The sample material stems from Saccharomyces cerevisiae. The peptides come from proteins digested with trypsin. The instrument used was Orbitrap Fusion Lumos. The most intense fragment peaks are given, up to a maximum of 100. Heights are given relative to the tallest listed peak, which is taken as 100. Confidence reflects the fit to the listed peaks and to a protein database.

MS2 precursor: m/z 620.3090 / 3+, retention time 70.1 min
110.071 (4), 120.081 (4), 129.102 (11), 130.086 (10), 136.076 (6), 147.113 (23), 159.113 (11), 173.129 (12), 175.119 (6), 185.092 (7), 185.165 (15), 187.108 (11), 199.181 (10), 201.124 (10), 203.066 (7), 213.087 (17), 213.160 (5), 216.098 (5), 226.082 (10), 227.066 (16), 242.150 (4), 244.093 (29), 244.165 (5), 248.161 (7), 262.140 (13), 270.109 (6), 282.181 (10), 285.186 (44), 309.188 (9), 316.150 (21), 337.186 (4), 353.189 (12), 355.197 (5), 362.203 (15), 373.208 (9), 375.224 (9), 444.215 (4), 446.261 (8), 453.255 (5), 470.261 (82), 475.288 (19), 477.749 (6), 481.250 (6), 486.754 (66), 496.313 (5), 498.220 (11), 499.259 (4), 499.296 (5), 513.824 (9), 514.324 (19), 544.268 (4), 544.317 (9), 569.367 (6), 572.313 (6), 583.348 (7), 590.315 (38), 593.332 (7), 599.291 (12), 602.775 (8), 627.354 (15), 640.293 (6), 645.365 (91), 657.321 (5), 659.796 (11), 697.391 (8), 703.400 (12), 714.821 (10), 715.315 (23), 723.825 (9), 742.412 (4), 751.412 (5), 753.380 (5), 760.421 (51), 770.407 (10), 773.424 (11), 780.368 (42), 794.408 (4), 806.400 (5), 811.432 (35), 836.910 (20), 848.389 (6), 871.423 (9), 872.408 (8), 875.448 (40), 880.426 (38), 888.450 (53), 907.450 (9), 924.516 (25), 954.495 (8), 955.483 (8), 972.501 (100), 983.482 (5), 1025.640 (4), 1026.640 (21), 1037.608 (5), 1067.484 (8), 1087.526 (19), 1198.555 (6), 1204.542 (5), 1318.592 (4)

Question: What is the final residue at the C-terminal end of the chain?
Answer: K, that is, lysine.

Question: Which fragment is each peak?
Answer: 147.11 [y1+], 262.14 [y2+], 375.22 [y3+], 446.26 [y4+], 593.33 [y5+], 907.45 [y8+], 1067.48 [y9+], 1204.54 [y10+], 602.78 [y10++], 1318.59 [y11+], 659.80 [y11++], 723.83 [y12++], 780.37 [y13++], 836.91 [y14++], 880.43 [y15++], 187.11 [b2+], 129.10 [y1-H2O+], 130.09 [y1-NH3+], 714.82 [y12-H2O++], 715.32 [y12-NH3++], 871.42 [y15-H2O++], 282.18 [b3-H2O+], 848.39 [b15-NH3++], 159.11 [a2+], 110.07 [imm H], 120.08 [imm F]

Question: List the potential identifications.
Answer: VSIIQNHC(+57.02)GQEFALDK (confidence 99%)